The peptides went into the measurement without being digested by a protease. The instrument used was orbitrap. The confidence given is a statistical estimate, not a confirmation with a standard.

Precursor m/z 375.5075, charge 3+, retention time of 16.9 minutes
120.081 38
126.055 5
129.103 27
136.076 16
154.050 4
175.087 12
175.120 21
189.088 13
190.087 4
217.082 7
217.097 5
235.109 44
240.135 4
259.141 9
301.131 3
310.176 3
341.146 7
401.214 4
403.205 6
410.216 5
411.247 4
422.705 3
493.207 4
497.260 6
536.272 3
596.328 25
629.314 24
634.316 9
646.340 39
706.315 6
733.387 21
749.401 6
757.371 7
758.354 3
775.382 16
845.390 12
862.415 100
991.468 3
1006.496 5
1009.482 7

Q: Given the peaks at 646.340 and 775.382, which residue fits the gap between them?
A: Taking the difference yields 129.042, in agreement with glutamate (E), residue mass 129.043.

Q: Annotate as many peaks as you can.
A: y7 (862.415), a2 (235.109), y5 (646.340), F immonium (120.081), y5-NH3 (629.314), y1 (175.120), y6 (775.382), int SE-CO (189.088), y7-NH3 (845.390), int SE (217.082), y8 (1009.482), y6-H2O (757.371), y3 (403.205), y6-NH3 (758.354), y8-H2O (991.468), y7-H2O²⁺ (422.705)

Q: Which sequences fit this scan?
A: DFSESRNNR
Match confidence: 99%

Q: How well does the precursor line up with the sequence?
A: Against the calculated m/z of 375.5075, the error is 0.0 ppm.

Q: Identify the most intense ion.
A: What appears at m/z 862.415 is y7, namely the last 7 residues (SESRNNR), charge 1+.